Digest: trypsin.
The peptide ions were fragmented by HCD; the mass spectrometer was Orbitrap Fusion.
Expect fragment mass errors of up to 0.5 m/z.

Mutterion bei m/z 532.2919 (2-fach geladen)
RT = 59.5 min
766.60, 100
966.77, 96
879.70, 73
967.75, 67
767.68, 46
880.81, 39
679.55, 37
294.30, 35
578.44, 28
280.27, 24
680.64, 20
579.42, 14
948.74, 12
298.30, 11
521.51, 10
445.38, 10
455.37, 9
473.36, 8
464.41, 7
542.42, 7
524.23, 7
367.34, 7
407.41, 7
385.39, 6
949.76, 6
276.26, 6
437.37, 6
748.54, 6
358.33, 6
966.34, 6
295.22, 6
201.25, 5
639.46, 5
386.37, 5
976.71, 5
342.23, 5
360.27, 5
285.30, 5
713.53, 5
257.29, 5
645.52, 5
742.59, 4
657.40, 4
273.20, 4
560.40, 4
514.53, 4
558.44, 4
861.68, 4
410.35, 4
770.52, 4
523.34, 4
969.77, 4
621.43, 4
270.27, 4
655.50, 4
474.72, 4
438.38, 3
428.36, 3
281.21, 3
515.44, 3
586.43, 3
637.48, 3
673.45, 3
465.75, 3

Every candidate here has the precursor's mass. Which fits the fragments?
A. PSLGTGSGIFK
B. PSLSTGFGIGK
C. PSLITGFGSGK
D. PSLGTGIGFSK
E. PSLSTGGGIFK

E, namely PSLSTGGGIFK.

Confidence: 0.99
What each peak is: 270.27 is a3, 280.27 is b3-H2O, 294.30 is y2, 298.30 is b3, 367.34 is b4-H2O, 385.39 is b4, 407.41 is y3, 464.41 is y4, 521.51 is y5, 578.44 is y6, 579.42 is y6 isotope, 639.46 is b8-H2O, 657.40 is b8, 679.55 is y7, 680.64 is y7 isotope, 742.59 is a9, 748.54 is y8-H2O, 766.60 is y8, 767.68 is y8 isotope, 770.52 is b9, 861.68 is y9-H2O, 879.70 is y9, 880.81 is y9 isotope, 948.74 is y10-H2O, 949.76 is y10-H2O isotope, 966.77 is y10, 967.75 is y10 isotope